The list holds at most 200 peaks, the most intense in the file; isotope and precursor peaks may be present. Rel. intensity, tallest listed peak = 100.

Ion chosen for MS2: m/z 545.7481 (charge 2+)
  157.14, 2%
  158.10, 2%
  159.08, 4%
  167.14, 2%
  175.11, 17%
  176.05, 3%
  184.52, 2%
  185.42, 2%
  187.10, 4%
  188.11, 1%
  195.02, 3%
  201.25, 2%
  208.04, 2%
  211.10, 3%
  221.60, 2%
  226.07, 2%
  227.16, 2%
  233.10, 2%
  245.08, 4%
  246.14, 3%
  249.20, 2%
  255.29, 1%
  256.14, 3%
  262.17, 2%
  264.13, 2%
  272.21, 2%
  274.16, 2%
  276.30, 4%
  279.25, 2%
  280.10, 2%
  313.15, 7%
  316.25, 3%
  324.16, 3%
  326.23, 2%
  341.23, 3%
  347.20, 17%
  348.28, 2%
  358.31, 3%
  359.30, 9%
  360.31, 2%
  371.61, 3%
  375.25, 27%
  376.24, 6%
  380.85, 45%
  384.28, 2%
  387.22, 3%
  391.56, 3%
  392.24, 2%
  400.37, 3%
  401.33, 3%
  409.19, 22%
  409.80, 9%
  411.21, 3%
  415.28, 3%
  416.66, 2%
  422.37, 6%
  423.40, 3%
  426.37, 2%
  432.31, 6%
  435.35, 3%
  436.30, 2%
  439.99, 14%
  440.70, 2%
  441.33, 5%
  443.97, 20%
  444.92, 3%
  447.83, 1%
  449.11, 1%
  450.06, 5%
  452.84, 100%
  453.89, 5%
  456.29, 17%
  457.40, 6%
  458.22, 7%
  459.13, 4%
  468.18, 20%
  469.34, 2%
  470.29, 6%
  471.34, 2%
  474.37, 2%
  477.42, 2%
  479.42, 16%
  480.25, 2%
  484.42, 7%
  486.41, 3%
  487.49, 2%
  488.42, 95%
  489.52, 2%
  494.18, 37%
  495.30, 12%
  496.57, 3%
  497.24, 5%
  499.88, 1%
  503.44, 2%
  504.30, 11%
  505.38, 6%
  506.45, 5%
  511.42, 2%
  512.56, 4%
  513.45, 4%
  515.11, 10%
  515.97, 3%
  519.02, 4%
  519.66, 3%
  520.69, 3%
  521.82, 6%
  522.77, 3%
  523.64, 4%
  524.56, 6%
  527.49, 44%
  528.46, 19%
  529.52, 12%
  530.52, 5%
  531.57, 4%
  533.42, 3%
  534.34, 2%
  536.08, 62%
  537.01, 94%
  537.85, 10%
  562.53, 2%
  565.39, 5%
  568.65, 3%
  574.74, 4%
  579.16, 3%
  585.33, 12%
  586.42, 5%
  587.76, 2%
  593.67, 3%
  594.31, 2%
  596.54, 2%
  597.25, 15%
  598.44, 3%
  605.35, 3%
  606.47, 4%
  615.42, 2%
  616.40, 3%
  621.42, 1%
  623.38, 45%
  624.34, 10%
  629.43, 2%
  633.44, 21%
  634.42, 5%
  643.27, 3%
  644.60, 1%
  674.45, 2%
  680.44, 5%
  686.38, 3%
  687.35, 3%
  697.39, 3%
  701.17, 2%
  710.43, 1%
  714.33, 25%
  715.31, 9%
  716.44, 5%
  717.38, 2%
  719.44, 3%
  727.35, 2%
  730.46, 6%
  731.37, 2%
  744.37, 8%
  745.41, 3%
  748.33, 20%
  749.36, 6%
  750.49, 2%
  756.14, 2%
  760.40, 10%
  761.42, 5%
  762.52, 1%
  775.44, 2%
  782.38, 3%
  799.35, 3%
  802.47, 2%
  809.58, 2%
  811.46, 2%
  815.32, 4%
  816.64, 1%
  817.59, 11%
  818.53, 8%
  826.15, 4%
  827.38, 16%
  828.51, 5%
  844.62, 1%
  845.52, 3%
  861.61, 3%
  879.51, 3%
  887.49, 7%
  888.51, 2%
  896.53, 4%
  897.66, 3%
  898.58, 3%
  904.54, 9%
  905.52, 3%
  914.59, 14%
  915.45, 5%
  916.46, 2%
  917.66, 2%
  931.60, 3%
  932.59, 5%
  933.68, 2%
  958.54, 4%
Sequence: DASGHEFATR
Conf.: 0.99
Close rivals: n/a
Modifications: none
Calculated mass: 1089.4839 Da
Share of listed intensity explained: 42%
Bonds covered: 9 of 9
Source protein: 40S ribosomal protein S4 (Tb11.02.1085, Q386F2)
Organism: Trypanosoma brucei
Precursor neutral mass: 1089.482 Da
Residues the ladder does not order: none
Labelled peaks:
* 159.08 = a2
* 175.11 = y1
* 187.10 = b2
* 256.14 = b3-H2O
* 274.16 = b3
* 313.15 = b4-H2O
* 347.20 = y3
* 380.85 = y6 2+
* 409.19 = y7 2+
* 452.84 = y8 2+
* 468.18 = b5
* 469.34 = b5 isotope
* 479.42 = y9-H2O 2+
* 488.42 = y9 2+
* 494.18 = y4
* 495.30 = y4 isotope
* 537.01 = prec-H2O 2+
* 597.25 = b6
* 598.44 = b6 isotope
* 605.35 = y5-H2O
* 623.38 = y5
* 624.34 = y5 isotope
* 744.37 = b7
* 745.41 = b7 isotope
* 760.40 = y6
* 761.42 = y6 isotope
* 799.35 = y7-H2O
* 815.32 = b8
* 904.54 = y8
* 905.52 = y8 isotope

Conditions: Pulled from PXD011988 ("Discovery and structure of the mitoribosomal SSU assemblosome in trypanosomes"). The material is from Trypanosoma brucei brucei TREU927. Sample details: strain: TREU927; material: affinity-purified mitoribosomal small subunit assembly intermediate. The proteins were cleaved with trypsin. Analysis was carried out on LTQ Orbitrap Elite. Fragment tolerance: 0.5 m/z.